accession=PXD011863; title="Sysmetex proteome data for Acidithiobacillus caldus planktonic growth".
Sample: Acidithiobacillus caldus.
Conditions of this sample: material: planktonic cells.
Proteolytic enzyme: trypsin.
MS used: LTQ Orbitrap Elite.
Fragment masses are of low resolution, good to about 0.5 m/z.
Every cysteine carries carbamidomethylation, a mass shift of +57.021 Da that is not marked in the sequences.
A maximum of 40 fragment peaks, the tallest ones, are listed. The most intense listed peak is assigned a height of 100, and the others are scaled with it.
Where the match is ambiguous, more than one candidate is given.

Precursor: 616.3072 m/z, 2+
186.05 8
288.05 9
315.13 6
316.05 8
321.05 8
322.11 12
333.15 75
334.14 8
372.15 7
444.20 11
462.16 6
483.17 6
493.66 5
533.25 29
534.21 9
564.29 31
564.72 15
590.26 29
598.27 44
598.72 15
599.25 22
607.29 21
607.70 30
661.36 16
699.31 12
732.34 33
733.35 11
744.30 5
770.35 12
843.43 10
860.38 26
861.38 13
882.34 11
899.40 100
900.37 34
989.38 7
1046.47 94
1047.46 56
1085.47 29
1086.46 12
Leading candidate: GKGEQAQAEWK
Conf.: high, 99%
Modified residues: none
Chemical formula: C53H82N16O18
Precursor mass error: +0.4 ppm
Bond coverage: 9 of 10
Protein's organism: Acidithiobacillus caldus
Precursor neutral mass: 1230.600 Da
Stretches of unproven order: G1-K2
Fragment matches: 186.05: b2, 315.13: y2-H2O, 316.05: y2-NH3, 322.11: y5-H2O²⁺, 333.15: y2, 372.15: b4, 444.20: y3-H2O, 462.16: y3, 483.17: b5-NH3, 533.25: y4, 534.21: y4 isotope, 607.70: parent-H2O²⁺, 661.36: y5, 699.31: b7, 732.34: y6, 733.35: y6 isotope, 770.35: b8, 843.43: y7-NH3, 860.38: y7, 861.38: y7 isotope, 882.34: b9-NH3, 899.40: b9, 900.37: b9 isotope, 989.38: y8, 1046.47: y9, 1047.46: y9 isotope, 1085.47: b10, 1086.46: b10 isotope